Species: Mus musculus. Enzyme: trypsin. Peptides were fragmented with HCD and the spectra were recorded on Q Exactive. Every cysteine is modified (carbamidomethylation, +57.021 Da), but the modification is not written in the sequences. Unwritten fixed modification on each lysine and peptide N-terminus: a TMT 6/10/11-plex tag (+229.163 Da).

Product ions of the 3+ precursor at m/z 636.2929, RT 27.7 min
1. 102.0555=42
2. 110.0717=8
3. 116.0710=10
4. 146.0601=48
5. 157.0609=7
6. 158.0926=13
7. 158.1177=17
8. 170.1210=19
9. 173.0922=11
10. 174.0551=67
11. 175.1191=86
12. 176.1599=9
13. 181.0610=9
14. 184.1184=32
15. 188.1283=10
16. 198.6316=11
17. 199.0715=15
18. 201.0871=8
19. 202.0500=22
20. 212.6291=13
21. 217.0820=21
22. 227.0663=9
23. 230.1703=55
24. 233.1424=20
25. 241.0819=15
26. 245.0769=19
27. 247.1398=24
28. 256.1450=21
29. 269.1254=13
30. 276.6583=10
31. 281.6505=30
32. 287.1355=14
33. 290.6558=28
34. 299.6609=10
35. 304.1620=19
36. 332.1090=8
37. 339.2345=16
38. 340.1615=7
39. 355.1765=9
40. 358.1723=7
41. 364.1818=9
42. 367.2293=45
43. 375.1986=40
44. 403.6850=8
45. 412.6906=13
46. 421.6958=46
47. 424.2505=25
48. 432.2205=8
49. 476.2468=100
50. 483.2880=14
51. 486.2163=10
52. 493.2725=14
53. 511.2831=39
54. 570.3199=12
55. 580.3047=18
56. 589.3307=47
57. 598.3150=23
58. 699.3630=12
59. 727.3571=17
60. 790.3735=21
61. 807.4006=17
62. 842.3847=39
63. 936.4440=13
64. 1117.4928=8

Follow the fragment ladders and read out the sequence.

With m/z 636.2929 and charge 3+, the precursor has a neutral mass of 1905.857 Da.

y ladder (C-terminus first), start = water + proton (19.018):
y1 175.1191: +156.1013 = R
y2 304.1620: +129.0429 = E
y3 375.1986: +71.0366 = A
y4 476.2468: +101.0482 = T
y5 589.3307: +113.0839 = L/I
y ion 807.4006: +218.0699 = a mass that would fit A + M(+15.99), or M + S
y ion 936.4440: +129.0434 = E
Taking the last y ion from MH+ leaves 970.42 = a gap, left open

b series, read from the N-terminus, starting from a proton (1.007):
b1 367.2293: +366.2220 = H with the terminal +229.16
b2 424.2505: +57.0212 = G
b3 511.2831: +87.0326 = S
b4 598.3150: +87.0319 = S
b5 727.3571: +129.0421 = E
b6 842.3847: +115.0276 = D

b 842.3847 plus y 936.4440 differs from the neutral mass plus two protons by 129.04 = E

The steps fix HGSSEDEE[gap 218.0699]LTAER, where a mass stands for residues that they leave open. L = Leu or Ile.

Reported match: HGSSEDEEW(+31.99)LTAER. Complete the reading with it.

W(+31.99) weighs 218.069, for the gap of 218.0699.
Its calculated mass is 1905.854 Da, and the precursor gives 1905.857.

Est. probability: 90%
Ion assignments:
102.0555 imm. E
110.0717 imm. H
158.0926 y1-NH3
173.0922 internal-TA
175.1191 y1
184.1184 b1²⁺
199.0715 internal-SE-H2O
201.0871 internal-AE
212.6291 b2²⁺
217.0820 internal-SE
227.0663 internal-ED-H2O
230.1703 whole tag
245.0769 internal-ED
247.1398 b3-H2O²⁺
256.1450 b3²⁺
287.1355 y2-NH3
290.6558 b4-H2O²⁺
299.6609 b4²⁺
304.1620 y2
332.1090 internal-SED
339.2345 a1
355.1765 b5-H2O²⁺
358.1723 y3-NH3
364.1818 b5²⁺
367.2293 b1
375.1986 y3
412.6906 b6-H2O²⁺
421.6958 b6²⁺
424.2505 b2
476.2468 y4
483.2880 a3
486.2163 b7²⁺
493.2725 b3-H2O
511.2831 b3
570.3199 a4
580.3047 b4-H2O
589.3307 y5
598.3150 b4
699.3630 a5
727.3571 b5
790.3735 y6-NH3
807.4006 y6
842.3847 b6
936.4440 y7